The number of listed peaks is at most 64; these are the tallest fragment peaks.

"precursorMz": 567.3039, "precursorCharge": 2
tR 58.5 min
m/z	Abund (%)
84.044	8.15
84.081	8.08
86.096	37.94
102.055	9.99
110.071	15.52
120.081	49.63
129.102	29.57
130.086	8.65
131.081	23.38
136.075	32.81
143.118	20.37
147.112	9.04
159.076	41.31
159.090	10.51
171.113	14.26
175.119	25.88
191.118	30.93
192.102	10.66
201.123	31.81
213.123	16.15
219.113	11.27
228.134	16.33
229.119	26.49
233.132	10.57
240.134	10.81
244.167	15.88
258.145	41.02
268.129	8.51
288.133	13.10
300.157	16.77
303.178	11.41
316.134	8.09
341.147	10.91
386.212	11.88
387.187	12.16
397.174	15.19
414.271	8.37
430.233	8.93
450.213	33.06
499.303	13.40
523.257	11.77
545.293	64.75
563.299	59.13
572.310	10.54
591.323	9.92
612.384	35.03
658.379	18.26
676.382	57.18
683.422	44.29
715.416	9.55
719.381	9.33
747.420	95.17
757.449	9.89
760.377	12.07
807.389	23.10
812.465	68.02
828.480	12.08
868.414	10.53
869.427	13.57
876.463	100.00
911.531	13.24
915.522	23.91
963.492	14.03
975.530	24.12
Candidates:
1. SAVEALLM[Oxidation]QR, probability 99%
Elemental formula: C47H84N14O16S | Error: +1.9 ppm | Explained intensity: 52% | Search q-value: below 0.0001 | Protein: Nucleoporin autopeptidase (TGME49_259640, A0A125YI50) | Measured neutral mass: 1132.593 Da | Order not fixed by the main ion series: S1-A2
Identified fragments: 84.044 -> imm(E-H2O) | 86.096 -> imm(L/I) | 102.055 -> imm(E) | 131.081 -> a2+ | 159.076 -> b2+ | 175.119 -> y1+ | 240.134 -> b3-H2O+ | 258.145 -> b3+ | 300.157 -> internal-AVE | 303.178 -> y2+ | 386.212 -> y3-CH4SO+ | 387.187 -> b4+ | 450.213 -> y3+ | 563.299 -> y4+ | 612.384 -> y5-CH4SO+ | 676.382 -> y5+ | 683.422 -> y6-CH4SO+ | 747.420 -> y6+ | 812.465 -> y7-CH4SO+ | 876.463 -> y7+ | 911.531 -> y8-CH4SO+ | 975.530 -> y8+

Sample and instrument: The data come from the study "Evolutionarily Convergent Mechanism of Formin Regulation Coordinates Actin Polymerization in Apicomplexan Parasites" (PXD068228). Sample from Toxoplasma gondii ME49. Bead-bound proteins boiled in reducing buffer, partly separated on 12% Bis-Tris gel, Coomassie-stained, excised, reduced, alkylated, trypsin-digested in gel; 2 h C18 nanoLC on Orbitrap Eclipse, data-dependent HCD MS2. The sample: strain: ME49; extract: in-gel tryptic digest. Digest: trypsin. MS instrument: Orbitrap Eclipse.